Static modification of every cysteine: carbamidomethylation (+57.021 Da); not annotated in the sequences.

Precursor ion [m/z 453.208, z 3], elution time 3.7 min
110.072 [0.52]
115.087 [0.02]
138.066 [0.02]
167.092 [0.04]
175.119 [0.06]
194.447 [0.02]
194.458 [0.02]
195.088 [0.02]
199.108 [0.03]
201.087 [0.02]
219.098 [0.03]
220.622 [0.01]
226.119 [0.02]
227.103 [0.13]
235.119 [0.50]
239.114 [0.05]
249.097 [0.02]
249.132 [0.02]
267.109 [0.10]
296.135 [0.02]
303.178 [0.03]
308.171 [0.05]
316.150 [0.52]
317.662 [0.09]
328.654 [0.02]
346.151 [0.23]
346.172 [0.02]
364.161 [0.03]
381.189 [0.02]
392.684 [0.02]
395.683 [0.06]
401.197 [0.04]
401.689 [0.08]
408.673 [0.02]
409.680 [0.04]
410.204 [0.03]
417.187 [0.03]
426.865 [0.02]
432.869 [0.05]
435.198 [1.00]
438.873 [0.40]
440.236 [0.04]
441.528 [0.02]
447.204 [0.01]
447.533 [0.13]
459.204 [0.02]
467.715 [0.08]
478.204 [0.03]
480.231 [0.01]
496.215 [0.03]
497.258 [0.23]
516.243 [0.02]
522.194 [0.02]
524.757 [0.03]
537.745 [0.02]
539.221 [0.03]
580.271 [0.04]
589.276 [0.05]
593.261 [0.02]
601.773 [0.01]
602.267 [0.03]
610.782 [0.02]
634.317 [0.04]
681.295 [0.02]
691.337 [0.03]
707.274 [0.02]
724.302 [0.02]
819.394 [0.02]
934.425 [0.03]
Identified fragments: y1 +R (175.119), y2 +Q (303.178), y3 +H (440.236), y3++ (220.622), y4 +G (497.258), y4++ (249.132), y5 +H (634.317), y5++ (317.662), y6 +G (691.337), y6++ (346.172), y7 +Q (819.394), y7++ (410.204), y8 +D (934.425), y8++ (467.715), y10++ +ER[Deamidated] (610.782), b2 +HE (267.109), b4 +R[Deamidated]D (539.221), b6 +QG (724.302), y4-NH3 (480.231), y7-NH3++ (401.689), y8-NH3++ (459.204), y9-NH3++ (537.745), y10-H2O++ (601.773), y10-NH3++ (602.267), b2-H2O (249.097), b4-NH3 (522.194), b6-NH3 (707.274), a2 (239.114), precursor-H2O+++ (447.204), precursor-NH3+++ (447.533), imm. H (110.072)
Candidates:
1) HER[Deamidated]DQGHGHQR: 0.99
Mods: citrullination on R3; Monoisotopic mass: 1356.6032 Da; Backbone bonds with an ion: 10 of 10; Observed mass: 1356.602 Da; Order not fixed by the main ion series: none

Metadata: Sample origin: Homo sapiens. Conditions of this sample: material: blood plasma. Digestion was done with trypsin. Fragmented by HCD.